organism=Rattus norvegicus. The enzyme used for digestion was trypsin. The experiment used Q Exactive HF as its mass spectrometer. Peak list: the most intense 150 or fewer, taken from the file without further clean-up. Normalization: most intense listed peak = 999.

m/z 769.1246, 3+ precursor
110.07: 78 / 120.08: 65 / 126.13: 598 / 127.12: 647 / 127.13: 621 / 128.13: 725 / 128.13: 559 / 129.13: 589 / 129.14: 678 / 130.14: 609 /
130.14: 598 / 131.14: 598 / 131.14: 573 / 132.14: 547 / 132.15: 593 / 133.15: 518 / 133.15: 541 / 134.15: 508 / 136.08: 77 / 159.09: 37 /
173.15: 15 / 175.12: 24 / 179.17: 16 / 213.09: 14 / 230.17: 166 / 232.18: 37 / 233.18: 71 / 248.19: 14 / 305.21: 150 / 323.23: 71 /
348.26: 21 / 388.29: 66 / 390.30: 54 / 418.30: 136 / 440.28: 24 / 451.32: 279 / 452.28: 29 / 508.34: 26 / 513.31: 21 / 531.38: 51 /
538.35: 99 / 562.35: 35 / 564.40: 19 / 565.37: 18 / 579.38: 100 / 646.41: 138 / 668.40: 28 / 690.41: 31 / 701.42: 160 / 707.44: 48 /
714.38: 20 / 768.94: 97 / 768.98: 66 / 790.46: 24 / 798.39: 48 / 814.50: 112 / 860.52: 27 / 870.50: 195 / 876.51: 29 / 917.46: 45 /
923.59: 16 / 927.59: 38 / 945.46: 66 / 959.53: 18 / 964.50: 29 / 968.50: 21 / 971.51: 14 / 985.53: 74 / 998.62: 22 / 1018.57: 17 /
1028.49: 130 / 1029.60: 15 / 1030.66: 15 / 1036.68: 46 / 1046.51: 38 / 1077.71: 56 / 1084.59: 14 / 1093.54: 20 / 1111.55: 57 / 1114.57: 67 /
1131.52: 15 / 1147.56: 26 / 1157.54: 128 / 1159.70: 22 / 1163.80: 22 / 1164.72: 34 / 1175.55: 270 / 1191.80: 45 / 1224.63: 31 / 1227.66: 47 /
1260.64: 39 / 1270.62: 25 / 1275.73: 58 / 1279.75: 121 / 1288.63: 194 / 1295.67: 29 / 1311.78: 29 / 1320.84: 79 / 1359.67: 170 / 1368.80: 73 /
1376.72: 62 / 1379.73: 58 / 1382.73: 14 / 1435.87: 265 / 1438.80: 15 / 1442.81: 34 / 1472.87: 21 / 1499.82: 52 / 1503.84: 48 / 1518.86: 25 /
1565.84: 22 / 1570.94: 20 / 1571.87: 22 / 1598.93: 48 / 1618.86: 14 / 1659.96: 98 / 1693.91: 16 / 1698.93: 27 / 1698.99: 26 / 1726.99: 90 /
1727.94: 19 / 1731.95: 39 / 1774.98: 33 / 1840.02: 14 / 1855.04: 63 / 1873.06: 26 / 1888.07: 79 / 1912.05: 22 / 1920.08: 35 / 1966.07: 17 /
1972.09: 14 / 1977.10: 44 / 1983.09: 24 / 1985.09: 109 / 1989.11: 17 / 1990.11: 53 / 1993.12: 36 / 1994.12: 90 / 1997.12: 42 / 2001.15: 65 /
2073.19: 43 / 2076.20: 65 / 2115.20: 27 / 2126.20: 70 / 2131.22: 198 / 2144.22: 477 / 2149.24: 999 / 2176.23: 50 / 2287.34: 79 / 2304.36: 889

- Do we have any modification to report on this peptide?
  Yes: a TMTpro tag on the N-terminus, a TMTpro tag on K4 and a TMTpro tag on K11.

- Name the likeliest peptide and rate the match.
  (tmtpro)-ILDK(tmtpro)LEDYQQK(tmtpro), probability 99%

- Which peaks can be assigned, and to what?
  126.13 reporter | 127.12 reporter | 127.13 reporter | 128.13 reporter | 128.13 reporter | 129.13 reporter | 129.14 reporter | 130.14 reporter | 130.14 reporter | 131.14 reporter | 131.14 reporter | 132.14 reporter | 132.15 reporter | 133.15 reporter | 133.15 reporter | 134.15 reporter | 136.08 Imm-Y | 305.21 tag ion | 390.30 a1 | 418.30 b1 | 451.32 y1 | 531.38 b2 | 562.35 y2-NH3 | 579.38 y2 | 646.41 b3 | 690.41 y3-NH3 | 707.44 y3 | 790.46 DK(tmtpro)LE internal | 870.50 y4 | 968.50 y5-NH3 | 985.53 y5 | 1114.57 y6 | 1163.80 a5 | 1191.80 b5 | 1227.66 y7 | 1320.84 b6 | 1435.87 b7 | 1570.94 a8 | 1598.93 b8 | 1659.96 y8 | 1698.99 a9 | 1726.99 b9 | 1774.98 y9 | 1855.04 b10 | 1888.07 y10

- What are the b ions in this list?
  b1, b2, b3, b5, b6, b7, b8, b9 and b10.

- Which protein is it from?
  Nucleoporin 160 (Nup160, D3ZBL6), residues 1382 to 1392.